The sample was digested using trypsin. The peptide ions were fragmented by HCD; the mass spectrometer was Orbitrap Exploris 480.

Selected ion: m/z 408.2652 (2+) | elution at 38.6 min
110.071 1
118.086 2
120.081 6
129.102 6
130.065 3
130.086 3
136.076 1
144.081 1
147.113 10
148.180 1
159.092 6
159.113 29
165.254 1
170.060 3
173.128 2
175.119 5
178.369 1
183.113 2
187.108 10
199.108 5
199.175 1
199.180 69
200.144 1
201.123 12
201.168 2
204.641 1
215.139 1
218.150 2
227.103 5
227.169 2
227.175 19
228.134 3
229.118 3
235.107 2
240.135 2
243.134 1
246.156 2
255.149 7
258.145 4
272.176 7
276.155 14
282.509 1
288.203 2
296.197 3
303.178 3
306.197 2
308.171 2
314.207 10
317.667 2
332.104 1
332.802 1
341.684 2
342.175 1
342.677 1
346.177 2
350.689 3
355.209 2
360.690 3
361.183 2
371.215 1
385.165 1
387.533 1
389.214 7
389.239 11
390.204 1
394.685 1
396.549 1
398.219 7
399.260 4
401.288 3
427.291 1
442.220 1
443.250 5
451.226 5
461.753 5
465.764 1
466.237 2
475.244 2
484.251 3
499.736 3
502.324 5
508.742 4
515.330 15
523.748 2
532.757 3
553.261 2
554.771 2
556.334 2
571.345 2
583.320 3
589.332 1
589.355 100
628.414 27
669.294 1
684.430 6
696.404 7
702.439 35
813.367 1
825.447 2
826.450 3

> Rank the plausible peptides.
LLSLLEK
Match confidence: 98%

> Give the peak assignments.
y1-H2O	129.102
y1-NH3	130.086
y1	147.113
int(LS-CO)	173.128
int(LS-H2O)	183.113
a2	199.180
int(LS)	201.123
int(LE-CO)	215.139
b2	227.175
int(LE)	243.134
y2-H2O	258.145
y2	276.155
b3-H2O	296.197
b3	314.207
y3	389.239
p-H2O(2+)	399.260
b4	427.291
int(SLLE)	443.250
y4	502.324
y5-H2O	571.345
y5	589.355
y6-H2O	684.430
y6	702.439

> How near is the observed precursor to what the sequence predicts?
Expected m/z 408.2655; deviation -0.7 ppm.